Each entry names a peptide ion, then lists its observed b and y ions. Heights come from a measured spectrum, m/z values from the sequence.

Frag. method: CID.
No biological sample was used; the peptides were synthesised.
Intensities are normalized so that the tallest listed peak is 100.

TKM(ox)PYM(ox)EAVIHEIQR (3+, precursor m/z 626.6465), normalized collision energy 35
230.150 / 12.00 b2
237.623 / 1.00 b4(2+)
303.178 / 2.00 y2
341.685 / 8.00 y5(2+)
377.185 / 8.00 b3
392.672 / 2.00 b6(2+)
398.227 / 6.00 y6(2+)
416.262 / 5.00 y3
447.761 / 3.00 y7(2+)
457.193 / 2.00 b7(2+)
483.280 / 8.00 y8(2+)
492.712 / 3.00 b8(2+)
542.246 / 8.00 b9(2+)
545.304 / 14.00 y4
547.801 / 5.00 y9(2+)
598.788 / 13.00 b10(2+)
621.319 / 2.00 y10(2+)
637.301 / 2.00 b5
667.318 / 7.00 b11(2+)
682.363 / 21.00 y5
702.851 / 5.00 y11(2+)
731.839 / 3.00 b12(2+)
751.377 / 100.00 y12(2+)
784.337 / 4.00 b6
788.381 / 1.00 b13(2+)
795.447 / 12.00 y6
824.895 / 91.99 y13(2+)
852.410 / 6.00 b14(2+)
888.942 / 2.00 y14(2+)
894.516 / 12.00 y7
913.379 / 3.00 b7
965.553 / 2.00 y8
984.417 / 2.00 b8
1083.485 / 4.00 b9
1196.569 / 2.00 b10

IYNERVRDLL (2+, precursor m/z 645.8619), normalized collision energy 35
386.245 / 9.00 y6(2+)
450.767 / 2.00 y7(2+)
466.259 / 6.00 b7(2+)
516.314 / 5.00 y4
523.773 / 100.00 b8(2+)
580.315 / 7.00 b9(2+)
589.320 / 49.00 y9(2+)
615.382 / 4.00 y5
676.341 / 3.00 b5
771.484 / 1.00 y6
775.410 / 2.00 b6

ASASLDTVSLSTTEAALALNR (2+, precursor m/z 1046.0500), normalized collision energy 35
402.246 / 13.00 y3
430.230 / 2.00 b5
473.283 / 34.01 y4
545.257 / 3.00 b6
586.367 / 23.00 y5
646.304 / 3.00 b7
657.404 / 21.00 y6
728.441 / 24.00 y7
745.373 / 12.00 b8
831.439 / 1.00 y16(2+)
832.405 / 4.00 b9
857.484 / 20.00 y8
945.489 / 8.00 b10
958.532 / 21.00 y9
1010.531 / 2.00 y20(2+)
1032.521 / 4.00 b11
1059.579 / 28.00 y10
1133.568 / 2.00 b12
1146.611 / 98.00 y11
1234.616 / 2.00 b13
1259.695 / 24.00 y12
1346.727 / 100.00 y13
1363.659 / 4.00 b14
1434.696 / 6.00 b15
1445.796 / 11.00 y14
1505.733 / 6.00 b16
1546.844 / 9.00 y15
1618.817 / 11.00 b17
1661.870 / 8.00 y16
1689.854 / 6.00 b18
1802.938 / 4.00 b19
1916.981 / 2.00 b20

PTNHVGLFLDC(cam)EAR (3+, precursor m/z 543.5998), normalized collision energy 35
175.119 / 2.00 y1
199.108 / 3.00 b2
225.608 / 1.00 b4(2+)
246.156 / 13.00 y2
268.118 / 6.00 y4(2+)
275.143 / 4.00 b5(2+)
303.653 / 6.00 b6(2+)
313.151 / 2.00 b3
325.632 / 8.00 y5(2+)
360.195 / 16.00 b7(2+)
375.199 / 10.00 y3
382.174 / 20.00 y6(2+)
433.730 / 37.99 b8(2+)
450.210 / 12.00 b4
455.708 / 24.00 y7(2+)
490.272 / 42.99 b9(2+)
512.250 / 3.00 y8(2+)
535.229 / 39.99 y4
547.785 / 1.00 b10(2+)
549.278 / 4.00 b5
590.295 / 5.00 y10(2+)
606.299 / 5.00 b6
627.800 / 3.00 b11(2+)
650.256 / 100.00 y5
658.824 / 2.00 y11(2+)
692.322 / 15.00 b12(2+)
715.846 / 12.00 y12(2+)
719.383 / 31.01 b7
727.840 / 4.00 b13(2+)
763.340 / 43.99 y6
766.370 / 6.00 y13(2+)
866.452 / 37.01 b8
910.409 / 18.99 y7
979.536 / 6.00 b9
1080.514 / 9.00 y9
1094.563 / 1.00 b10